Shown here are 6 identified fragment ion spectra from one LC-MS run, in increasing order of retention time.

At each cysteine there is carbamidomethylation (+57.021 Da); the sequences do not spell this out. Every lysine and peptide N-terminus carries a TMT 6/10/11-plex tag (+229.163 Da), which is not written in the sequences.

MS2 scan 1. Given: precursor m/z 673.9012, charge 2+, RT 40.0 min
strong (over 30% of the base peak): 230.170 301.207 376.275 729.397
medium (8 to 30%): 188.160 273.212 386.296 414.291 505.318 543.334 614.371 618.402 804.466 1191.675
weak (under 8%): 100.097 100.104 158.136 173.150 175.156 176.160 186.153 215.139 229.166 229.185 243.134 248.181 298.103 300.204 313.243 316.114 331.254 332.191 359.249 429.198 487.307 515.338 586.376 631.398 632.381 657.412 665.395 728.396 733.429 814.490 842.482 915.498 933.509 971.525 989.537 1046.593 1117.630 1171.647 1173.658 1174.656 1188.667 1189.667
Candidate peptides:
1. AIEADIEK [near certain]
PTMs: only the fixed ones
Formula: C54[13C]8H105N11[15N]2O19
Matched intensity: 85%
Residues whose order the peaks leave open: none
Peak labels:
- y1, 376.275
- y2, 505.318
- y3, 618.402
- y4, 733.429
- y5, 804.466
- y6, 933.509
- y7, 1046.593
- b1, 301.207
- b2, 414.291
- b3, 543.334
- b4, 614.371
- b5, 729.397
- b6, 842.482
- b7, 971.525
- y1-NH3, 359.249
- y2-H2O, 487.307
- y6-H2O, 915.498
- a1, 273.212
- a2, 386.296
- a3, 515.338
- a4, 586.376
- a6, 814.490
- int. IE-CO, 215.139
- int. IE, 243.134
- int. EAD-H2O, 298.103
- int. EAD, 316.114
- int. IEAD, 429.198
- intact tag, 230.170

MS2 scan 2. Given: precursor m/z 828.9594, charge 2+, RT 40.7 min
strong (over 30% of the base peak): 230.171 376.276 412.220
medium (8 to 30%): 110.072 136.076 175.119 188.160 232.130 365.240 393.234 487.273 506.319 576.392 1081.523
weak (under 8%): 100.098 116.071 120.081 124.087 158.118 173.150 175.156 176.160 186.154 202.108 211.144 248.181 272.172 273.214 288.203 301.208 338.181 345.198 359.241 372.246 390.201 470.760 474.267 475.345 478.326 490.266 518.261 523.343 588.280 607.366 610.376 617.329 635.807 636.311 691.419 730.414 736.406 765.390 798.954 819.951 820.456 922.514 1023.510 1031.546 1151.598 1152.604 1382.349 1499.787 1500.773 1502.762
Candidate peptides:
1. YLTETEDTVK [near certain]
PTMs: only the fixed ones
Formula: C68[13C]8H123N13[15N]2O25
Matched intensity: 51%
Residues whose order the peaks leave open: none
Peak labels:
- y1, 376.276
- y2, 475.345
- y3, 576.392
- y4, 691.419
- y5, 820.456
- y8, 1151.598
- b1, 393.234
- b2, 506.319
- b3, 607.366
- b4, 736.406
- b7, 1081.523
- a1, 365.240
- a2, 478.326
- prec-H2O 2+, 819.951
- imm(Y), 136.076
- intact tag, 230.171
- y8 M+1, 1152.604

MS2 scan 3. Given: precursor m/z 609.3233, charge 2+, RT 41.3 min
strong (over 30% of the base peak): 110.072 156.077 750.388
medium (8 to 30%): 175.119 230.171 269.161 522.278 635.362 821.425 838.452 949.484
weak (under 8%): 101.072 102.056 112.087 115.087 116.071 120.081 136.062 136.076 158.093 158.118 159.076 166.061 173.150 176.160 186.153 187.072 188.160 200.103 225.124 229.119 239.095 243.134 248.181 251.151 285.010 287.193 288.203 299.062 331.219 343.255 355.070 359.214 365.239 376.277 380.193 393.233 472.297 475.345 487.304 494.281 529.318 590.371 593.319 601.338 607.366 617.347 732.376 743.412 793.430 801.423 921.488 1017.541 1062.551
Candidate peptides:
1. YELDAQLH [near certain]
PTMs: only the fixed ones
Formula: C52[13C]4H85N12[15N]O17
Matched intensity: 78%
Residues whose order the peaks leave open: none
Peak labels:
- y1, 156.077
- y2, 269.161
- b1, 393.233
- b2, 522.278
- b3, 635.362
- b4, 750.388
- b5, 821.425
- b6, 949.484
- y2-H2O, 251.151
- y3-NH3, 380.193
- b3-H2O, 617.347
- b4-H2O, 732.376
- a1, 365.239
- a2, 494.281
- a3, 607.366
- a5, 793.430
- a6, 921.488
- int. DA-CO, 159.076
- int. DA, 187.072
- int. AQ, 200.103
- int. EL-H2O, 225.124
- int. LD, 229.119
- int. EL, 243.134
- imm(Q), 101.072
- imm(E), 102.056
- imm(H), 110.072
- imm(Y), 136.076
- intact tag, 230.171

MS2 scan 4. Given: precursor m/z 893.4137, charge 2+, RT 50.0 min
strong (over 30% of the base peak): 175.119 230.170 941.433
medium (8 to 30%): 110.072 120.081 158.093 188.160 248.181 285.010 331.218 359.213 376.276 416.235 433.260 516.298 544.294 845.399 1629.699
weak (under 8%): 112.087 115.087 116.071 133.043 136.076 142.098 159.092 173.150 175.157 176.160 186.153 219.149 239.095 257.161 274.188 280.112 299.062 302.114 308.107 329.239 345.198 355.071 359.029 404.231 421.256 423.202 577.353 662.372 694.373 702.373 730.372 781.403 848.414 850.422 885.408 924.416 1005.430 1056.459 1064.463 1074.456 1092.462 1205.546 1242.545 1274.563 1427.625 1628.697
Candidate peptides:
1. EGQWDCSLCFVR [near certain]
PTMs: only the fixed ones
Formula: C74[13C]4H117N20[15N]O23S2
Matched intensity: 68%
Residues whose order the peaks leave open: none
Peak labels:
- y1, 175.119
- y2, 274.188
- y3, 421.256
- y5, 694.373
- y6, 781.403
- y7, 941.433
- y8, 1056.459
- y9, 1242.545
- y11, 1427.625
- b1, 359.213
- b2, 416.235
- b3, 544.294
- b4, 730.372
- b5, 845.399
- b6, 1005.430
- b7, 1092.462
- b8, 1205.546
- y1-NH3, 158.093
- y2-NH3, 257.161
- y3-NH3, 404.231
- b7-H2O, 1074.456
- a1, 331.218
- a3, 516.298
- a4, 702.373
- a7, 1064.463
- int. CF-CO, 280.112
- int. WD, 302.114
- int. CF, 308.107
- imm(R-NH3), 112.087
- imm(F), 120.081
- imm(C(cam)), 133.043
- imm(W), 159.092
- intact tag, 230.170

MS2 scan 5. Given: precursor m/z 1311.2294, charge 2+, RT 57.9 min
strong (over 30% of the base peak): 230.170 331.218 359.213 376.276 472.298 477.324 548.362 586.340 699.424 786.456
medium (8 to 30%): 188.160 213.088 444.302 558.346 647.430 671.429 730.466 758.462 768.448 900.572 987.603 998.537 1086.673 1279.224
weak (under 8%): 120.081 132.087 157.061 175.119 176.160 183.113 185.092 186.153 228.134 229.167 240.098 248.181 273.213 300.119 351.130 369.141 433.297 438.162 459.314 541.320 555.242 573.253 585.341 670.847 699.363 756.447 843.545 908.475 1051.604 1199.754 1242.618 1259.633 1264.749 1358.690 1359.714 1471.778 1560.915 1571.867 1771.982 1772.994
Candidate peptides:
1. EINLSPDSSSVIVSGLM(ox)VATK [near certain]
PTMs: oxidation on M17
Formula: C108[13C]8H199N25[15N]2O38S
Matched intensity: 87%
Residues whose order the peaks leave open: P6-D7, S14-M17
Peak labels:
- y1, 376.276
- y2, 477.324
- y3, 548.362
- y4, 647.430
- y8, 1051.604
- b1, 359.213
- b2, 472.298
- b3, 586.340
- b4, 699.424
- b5, 786.456
- b7, 998.537
- b10, 1259.633
- b11, 1358.690
- b12, 1471.778
- y2-H2O, 459.314
- y5-CH4SO, 730.466
- y6-CH4SO, 843.545
- y7-CH4SO, 900.572
- y8-CH4SO, 987.603
- y9-CH4SO, 1086.673
- y10-CH4SO, 1199.754
- b5-H2O, 768.448
- a1, 331.218
- a2, 444.302
- a3, 558.346
- a4, 671.429
- a5, 758.462
- prec-CH4SO 2+, 1279.224
- int. SP, 185.092
- int. PD, 213.088
- int. IN, 228.134
- int. SPD, 300.119
- int. PDSSSV, 573.253
- intact tag, 230.170

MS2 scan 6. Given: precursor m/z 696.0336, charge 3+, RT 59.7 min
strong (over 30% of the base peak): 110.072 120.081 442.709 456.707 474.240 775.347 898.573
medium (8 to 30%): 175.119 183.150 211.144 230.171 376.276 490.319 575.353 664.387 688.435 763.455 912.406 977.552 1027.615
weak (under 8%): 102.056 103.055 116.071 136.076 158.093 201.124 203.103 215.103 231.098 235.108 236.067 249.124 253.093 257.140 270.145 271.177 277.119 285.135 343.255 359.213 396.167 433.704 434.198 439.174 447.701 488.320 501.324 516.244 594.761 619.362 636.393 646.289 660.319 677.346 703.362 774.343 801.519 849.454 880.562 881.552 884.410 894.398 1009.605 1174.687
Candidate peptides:
1. EDWDHFEPLLSSLLR [near certain]
PTMs: only the fixed ones
Formula: C93[13C]4H145N22[15N]O28
Matched intensity: 76%
Residues whose order the peaks leave open: S12-L14
Peak labels:
- y1, 175.119
- y4, 488.320
- y5, 575.353
- y6, 688.435
- y7, 801.519
- y8, 898.573
- y9, 1027.615
- y10, 1174.687
- b1, 359.213
- b2, 474.240
- b3, 660.319
- b4, 775.347
- b5, 912.406
- b5 2+, 456.707
- b7 2+, 594.761
- y1-NH3, 158.093
- y2-NH3, 271.177
- y8-H2O, 880.562
- y8-NH3, 881.552
- y9-H2O, 1009.605
- b5-H2O, 894.398
- b5-H2O 2+, 447.701
- a5, 884.410
- int. PL-CO, 183.150
- int. LS, 201.124
- int. PL, 211.144
- int. FE-CO, 249.124
- int. DH, 253.093
- int. HF-CO, 257.140
- int. FE, 277.119
- int. HF, 285.135
- int. WDH, 439.174
- imm(E), 102.056
- imm(H), 110.072
- imm(F), 120.081
- intact tag, 230.171
Further peaks fit a co-eluting peptide: ITGYVVDFLTEENK, 3+, precursor 696.06. Ions: y1 376.276, y2 490.319, b3 501.324, y3 619.362, b4 664.387, b5 763.455, y5 849.454, b7 977.552

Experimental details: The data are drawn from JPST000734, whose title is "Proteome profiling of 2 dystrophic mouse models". This one is from Mus musculus. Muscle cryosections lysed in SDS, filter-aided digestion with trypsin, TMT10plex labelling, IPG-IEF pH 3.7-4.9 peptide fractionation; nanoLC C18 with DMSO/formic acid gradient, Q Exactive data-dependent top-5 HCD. Experimental condition: strain: C57BL/6 background; material: tibialis anterior muscle; health: mixed: healthy and Duchenne muscular dystrophy models; time: 16 weeks of age; multiplexed genotypes: wild type, mdx, mdx52 (3 mice each); fraction: IEF fraction 30. Protease: trypsin. Instrument: Q Exactive; fragmentation: HCD.